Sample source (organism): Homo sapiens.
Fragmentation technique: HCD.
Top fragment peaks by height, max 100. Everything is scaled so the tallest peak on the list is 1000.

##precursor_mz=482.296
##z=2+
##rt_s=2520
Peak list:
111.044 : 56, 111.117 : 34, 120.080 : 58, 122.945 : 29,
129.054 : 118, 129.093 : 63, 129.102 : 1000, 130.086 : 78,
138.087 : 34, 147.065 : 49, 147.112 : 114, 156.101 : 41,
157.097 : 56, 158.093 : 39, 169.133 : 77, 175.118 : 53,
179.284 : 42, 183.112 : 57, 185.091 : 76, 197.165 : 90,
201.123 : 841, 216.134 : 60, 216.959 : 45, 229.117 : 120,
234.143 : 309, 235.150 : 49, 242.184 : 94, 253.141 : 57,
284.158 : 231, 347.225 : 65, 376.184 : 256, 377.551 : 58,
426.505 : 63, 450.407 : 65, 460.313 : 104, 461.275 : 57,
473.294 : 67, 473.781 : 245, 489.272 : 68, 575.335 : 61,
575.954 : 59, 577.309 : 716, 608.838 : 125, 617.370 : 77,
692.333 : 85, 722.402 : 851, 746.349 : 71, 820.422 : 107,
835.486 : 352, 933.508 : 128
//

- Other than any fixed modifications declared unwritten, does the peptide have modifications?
  No reportable modification.

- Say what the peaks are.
  y1	147.112
y2	234.143
y3	347.225
y4	460.313
y5	575.335
y6	722.402
y7	835.486
b2	242.184
y1-H2O	129.102
y1-NH3	130.086
y2-H2O	216.134
p-H2O++	473.294
p-NH3++	473.781
internal-IFD	376.184
imm(F)	120.080

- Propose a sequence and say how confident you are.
  #1 KIFDIISK	99%